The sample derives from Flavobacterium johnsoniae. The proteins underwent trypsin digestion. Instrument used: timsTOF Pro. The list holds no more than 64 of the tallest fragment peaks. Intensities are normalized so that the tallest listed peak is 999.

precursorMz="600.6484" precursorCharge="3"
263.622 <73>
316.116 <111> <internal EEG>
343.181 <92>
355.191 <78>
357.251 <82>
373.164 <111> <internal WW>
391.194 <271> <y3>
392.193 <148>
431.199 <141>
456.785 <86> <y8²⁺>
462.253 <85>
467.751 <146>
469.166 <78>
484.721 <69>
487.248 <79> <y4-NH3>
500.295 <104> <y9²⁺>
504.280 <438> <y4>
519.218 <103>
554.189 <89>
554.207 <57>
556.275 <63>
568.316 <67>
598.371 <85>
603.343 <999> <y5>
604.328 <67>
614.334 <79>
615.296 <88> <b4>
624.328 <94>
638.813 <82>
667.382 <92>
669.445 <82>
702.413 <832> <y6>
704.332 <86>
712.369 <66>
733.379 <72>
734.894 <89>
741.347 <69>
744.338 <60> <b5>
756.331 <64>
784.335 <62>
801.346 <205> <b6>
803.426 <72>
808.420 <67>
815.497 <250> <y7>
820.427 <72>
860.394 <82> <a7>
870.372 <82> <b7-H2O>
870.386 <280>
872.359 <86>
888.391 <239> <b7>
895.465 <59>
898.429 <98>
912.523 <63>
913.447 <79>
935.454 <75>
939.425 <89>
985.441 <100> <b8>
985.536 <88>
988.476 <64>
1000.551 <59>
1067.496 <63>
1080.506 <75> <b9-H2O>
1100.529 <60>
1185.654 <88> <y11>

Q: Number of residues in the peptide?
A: A total of 15 residues.

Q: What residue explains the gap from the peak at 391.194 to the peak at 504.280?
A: For a gap of 113.086, the match is leucine or isoleucine (L/I), with residue mass 113.084.

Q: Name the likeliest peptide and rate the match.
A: IWWEEGSPLVVLSER
Confidence: confident, 99%